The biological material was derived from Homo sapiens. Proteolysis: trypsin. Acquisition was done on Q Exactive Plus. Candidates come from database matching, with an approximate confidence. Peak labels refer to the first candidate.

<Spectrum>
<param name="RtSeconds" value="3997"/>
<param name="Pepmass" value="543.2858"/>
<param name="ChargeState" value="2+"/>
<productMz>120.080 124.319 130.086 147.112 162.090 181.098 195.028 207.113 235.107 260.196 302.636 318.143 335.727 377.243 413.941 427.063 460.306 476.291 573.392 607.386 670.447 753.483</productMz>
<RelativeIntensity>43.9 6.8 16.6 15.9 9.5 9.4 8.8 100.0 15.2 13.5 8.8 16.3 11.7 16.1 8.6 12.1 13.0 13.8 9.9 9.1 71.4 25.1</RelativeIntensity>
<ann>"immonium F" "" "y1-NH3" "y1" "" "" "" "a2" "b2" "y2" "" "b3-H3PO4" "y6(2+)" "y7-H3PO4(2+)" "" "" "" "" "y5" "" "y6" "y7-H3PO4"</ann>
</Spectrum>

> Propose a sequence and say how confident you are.
SFT[Phospho]PLSILK
ID confidence: very strong

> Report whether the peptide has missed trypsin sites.
No.